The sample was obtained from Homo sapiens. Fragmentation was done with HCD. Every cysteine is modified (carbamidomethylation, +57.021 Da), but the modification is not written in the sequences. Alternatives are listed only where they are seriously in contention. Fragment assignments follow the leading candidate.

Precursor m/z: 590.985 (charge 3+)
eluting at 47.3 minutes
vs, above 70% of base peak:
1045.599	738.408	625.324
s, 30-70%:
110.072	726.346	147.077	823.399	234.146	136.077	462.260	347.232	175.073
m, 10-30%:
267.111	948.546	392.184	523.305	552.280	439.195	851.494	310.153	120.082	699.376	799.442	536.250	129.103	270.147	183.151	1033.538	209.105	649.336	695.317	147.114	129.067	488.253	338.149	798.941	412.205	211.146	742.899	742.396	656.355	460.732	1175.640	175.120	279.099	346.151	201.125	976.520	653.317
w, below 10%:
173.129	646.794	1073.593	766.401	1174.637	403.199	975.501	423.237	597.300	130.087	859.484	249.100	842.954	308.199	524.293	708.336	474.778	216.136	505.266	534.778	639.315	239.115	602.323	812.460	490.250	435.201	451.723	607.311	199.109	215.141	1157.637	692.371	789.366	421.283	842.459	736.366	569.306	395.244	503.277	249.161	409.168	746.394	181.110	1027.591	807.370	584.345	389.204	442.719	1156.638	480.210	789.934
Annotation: y1+ = 147.11, y2+ = 234.15, y3+ = 347.23, y4+ = 462.26, y5+ = 625.32, y6+ = 738.41, y7+ = 851.49, y8+ = 948.55, y8++ = 474.78, y9+ = 1045.60, y9++ = 523.31, y10+ = 1174.64, y11++ = 656.36, y13++ = 742.40, y14++ = 798.94, y15++ = 842.46, b2+ = 175.07, b4+ = 389.20, b6+ = 597.30, b7+ = 726.35, b8+ = 823.40, b8++ = 412.21, b9++ = 460.73, b10+ = 1033.54, y1-H2O+ = 129.10, y1-NH3+ = 130.09, y2-H2O+ = 216.14, y5-H2O+ = 607.31, y9-H2O+ = 1027.59, y10-H2O+ = 1156.64, y14-H2O++ = 789.93, b3-H2O+ = 270.15, b7-H2O+ = 708.34, b8-H2O++ = 403.20, b9-H2O++ = 451.72, a2+ = 147.08, a6+ = 569.31, internal SL-CO = 173.13, internal AH-CO = 181.11, internal PL-CO = 183.15, internal SL = 201.13, internal AH = 209.11, internal PL = 211.15, internal LT = 215.14, internal HE-CO = 239.12, internal HE-H2O = 249.10, internal HE = 267.11, internal YD = 279.10, internal PPL = 308.20, internal TAH = 310.15, internal AHE = 338.15, internal LYD = 392.18, internal PPLL = 421.28, internal LTAH = 423.24, internal AHEP = 435.20, internal TAHE = 439.20, internal LLYD = 505.27, internal PPLLY = 584.35, internal PLLYD = 602.32, internal PPLLYD = 699.38, imm. H = 110.07, imm. Y = 136.08, y13++ 13C = 742.90, y14++ 13C = 799.44, y15++ 13C = 842.95, y10-H2O+ 13C = 1157.64, y10+ 13C = 1175.64
ID: SSLTAHEPPLLYDLSK
Certainty: 99%
Mods: none; Chemical formula: C80H127N19O26; Share of listed intensity explained: 80%; Bonds covered: 15 of 15; From protein: Arylsulfatase A (ARSA, P15289); Organism: Homo sapiens; Observed mass: 1769.933 Da; Residues whose order the peaks leave open: none